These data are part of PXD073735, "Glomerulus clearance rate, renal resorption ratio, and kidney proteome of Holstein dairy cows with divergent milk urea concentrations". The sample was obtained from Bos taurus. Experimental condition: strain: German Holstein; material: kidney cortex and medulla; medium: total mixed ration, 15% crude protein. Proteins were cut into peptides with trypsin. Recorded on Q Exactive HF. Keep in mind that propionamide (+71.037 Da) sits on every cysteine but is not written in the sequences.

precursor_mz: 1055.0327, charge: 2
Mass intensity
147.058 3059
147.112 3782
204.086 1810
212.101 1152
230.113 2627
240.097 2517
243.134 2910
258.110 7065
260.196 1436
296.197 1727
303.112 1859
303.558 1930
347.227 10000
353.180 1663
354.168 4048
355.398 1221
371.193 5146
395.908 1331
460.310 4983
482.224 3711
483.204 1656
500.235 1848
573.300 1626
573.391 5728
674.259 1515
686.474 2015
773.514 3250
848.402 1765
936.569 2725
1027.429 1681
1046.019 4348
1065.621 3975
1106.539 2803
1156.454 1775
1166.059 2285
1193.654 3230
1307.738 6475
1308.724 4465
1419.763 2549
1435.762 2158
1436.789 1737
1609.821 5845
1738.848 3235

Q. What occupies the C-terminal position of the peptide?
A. It is lysine (K).

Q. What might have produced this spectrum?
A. QEIECQNQEYSLLLSIK, 0.99

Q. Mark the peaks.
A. 147.112: y1 | 260.196: y2 | 347.227: y3 | 460.310: y4 | 573.391: y5 | 686.474: y6 | 773.514: y7 | 936.569: y8 | 1065.621: y9 | 1193.654: y10 | 1307.738: y11 | 1435.762: y12 | 1609.821: y13 | 1738.848: y14 | 258.110: b2 | 371.193: b3 | 500.235: b4 | 240.097: b2-H2O | 353.180: b3-H2O | 354.168: b3-NH3 | 482.224: b4-H2O | 483.204: b4-NH3 | 1027.429: b8-NH3 | 1156.454: b9-NH3 | 230.113: a2 | 1046.019: parent-H2O^2 | 243.134: internal-EI | 303.112: internal-CQ

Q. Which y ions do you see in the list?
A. y1, y2, y3, y4, y5, y6, y7, y8, y9, y10, y11, y12, y13 and y14.